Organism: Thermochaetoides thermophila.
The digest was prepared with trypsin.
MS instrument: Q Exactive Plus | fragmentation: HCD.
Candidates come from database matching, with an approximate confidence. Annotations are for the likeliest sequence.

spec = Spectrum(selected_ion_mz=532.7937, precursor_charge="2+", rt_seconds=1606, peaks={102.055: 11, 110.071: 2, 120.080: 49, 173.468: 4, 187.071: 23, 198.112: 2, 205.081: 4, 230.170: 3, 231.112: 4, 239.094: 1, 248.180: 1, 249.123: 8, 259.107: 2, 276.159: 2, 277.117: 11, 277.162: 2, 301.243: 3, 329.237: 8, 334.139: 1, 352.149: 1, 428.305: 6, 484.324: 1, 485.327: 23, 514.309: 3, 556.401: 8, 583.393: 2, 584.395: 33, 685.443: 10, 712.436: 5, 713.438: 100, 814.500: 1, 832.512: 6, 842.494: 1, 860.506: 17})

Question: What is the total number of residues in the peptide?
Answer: The peptide is 8 residues long.

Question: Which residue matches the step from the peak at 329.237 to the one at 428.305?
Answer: A residue mass of 99.068, that of valine (V), matches the observed gap of 99.068.

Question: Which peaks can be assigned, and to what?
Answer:
| m/z | ion |
|---|---|
| 713.438 | b5 |
| 120.080 | Imm-F |
| 584.395 | b4 |
| 485.327 | b3 |
| 187.071 | y2-H2O |
| 860.506 | b6 |
| 102.055 | Imm-E |
| 277.117 | int(EF) |
| 685.443 | a5 |
| 329.237 | b1 |
| 556.401 | a4 |
| 249.123 | int(EF-CO) |
| 428.305 | b2 |
| 832.512 | a6 |
| 205.081 | y2 |
| 230.170 | intact tag |
| 301.243 | a1 |
| 259.107 | int(EF-H2O) |
| 334.139 | y3-H2O |
| 842.494 | b6-H2O |
| 352.149 | y3 |

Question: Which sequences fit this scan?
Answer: (+229.16)-VVGVEFEG (prob. 0.99)

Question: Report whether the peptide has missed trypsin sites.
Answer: No.

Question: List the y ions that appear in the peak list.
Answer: y2 and y3.